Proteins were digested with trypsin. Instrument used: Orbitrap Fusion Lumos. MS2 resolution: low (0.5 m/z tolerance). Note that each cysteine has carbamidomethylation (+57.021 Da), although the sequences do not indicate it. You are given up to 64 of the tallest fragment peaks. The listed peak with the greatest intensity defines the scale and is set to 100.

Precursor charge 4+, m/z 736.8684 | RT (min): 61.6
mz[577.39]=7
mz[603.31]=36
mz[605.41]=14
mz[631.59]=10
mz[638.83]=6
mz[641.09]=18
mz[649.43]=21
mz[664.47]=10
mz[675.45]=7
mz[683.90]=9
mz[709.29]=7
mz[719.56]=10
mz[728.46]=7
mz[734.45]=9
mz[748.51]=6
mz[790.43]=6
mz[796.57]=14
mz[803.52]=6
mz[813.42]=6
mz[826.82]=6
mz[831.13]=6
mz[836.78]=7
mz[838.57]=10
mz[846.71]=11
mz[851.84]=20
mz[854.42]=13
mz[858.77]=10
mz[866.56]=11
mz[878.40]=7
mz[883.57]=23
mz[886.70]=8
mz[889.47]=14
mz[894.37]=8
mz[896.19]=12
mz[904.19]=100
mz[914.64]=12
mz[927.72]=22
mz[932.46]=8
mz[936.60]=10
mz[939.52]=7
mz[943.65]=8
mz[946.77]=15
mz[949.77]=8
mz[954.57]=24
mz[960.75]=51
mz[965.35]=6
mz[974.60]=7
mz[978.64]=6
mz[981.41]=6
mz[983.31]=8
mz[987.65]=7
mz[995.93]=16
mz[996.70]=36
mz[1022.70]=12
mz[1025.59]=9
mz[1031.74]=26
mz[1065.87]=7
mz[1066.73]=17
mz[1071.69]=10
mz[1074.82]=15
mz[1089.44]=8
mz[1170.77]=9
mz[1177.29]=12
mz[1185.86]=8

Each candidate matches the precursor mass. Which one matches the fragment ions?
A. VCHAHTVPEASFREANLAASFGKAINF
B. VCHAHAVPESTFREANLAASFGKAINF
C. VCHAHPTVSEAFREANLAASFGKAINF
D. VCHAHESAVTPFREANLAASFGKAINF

(C)

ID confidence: 0.99
Fragment matches: y6 at 649.43 | y7 +F at 796.57 | y8 +S at 883.57 | y9 +A at 954.57 | y10 +A at 1025.59 | y18(2+) at 978.64 | y20(2+) +VS at 1071.69 | y22(2+) +PT at 1170.77 | b5 at 605.41 | b7 +PT at 803.52 | b16(2+) at 904.19 | b16(3+) at 603.31 | b17(2+) +L at 960.75 | b19(2+) +AA at 1031.74 | b22(2+) +SFG at 1177.29 | y8-17 at 866.56 | y9-18 at 936.60 | a5 at 577.39